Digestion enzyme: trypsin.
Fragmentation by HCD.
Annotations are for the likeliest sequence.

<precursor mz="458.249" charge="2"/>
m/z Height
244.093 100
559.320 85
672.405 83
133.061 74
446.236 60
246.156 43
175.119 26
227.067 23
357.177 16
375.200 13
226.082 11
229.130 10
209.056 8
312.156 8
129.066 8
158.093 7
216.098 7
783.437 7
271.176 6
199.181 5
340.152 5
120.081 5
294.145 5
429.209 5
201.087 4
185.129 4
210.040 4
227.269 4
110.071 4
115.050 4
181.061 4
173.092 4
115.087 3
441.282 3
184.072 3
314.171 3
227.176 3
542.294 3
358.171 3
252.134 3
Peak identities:
m/z 158.093: y_1-NH3
m/z 173.092: internal-AE-CO
m/z 175.119: y_1
m/z 185.129: internal-LA
m/z 199.181: internal-LL-CO
m/z 201.087: internal-AE
m/z 216.098: a_2
m/z 226.082: b_2-H2O
m/z 227.067: b_2-NH3
m/z 227.176: internal-LL
m/z 229.130: y_2-NH3
m/z 244.093: b_2
m/z 246.156: y_2
m/z 314.171: internal-LAE
m/z 340.152: b_3-NH3
m/z 357.177: b_3
m/z 358.171: y_3-NH3
m/z 375.200: y_3
m/z 429.209: y_4-NH3
m/z 446.236: y_4
m/z 542.294: y_5-NH3
m/z 559.320: y_5
m/z 672.405: y_6
m/z 783.437: y_7-NH3
Peptide: DQLLAEAR [99%]
Monoisotopic mass: 914.4821 Da | Intensity explained: 79% | Measured neutral mass: 914.483 Da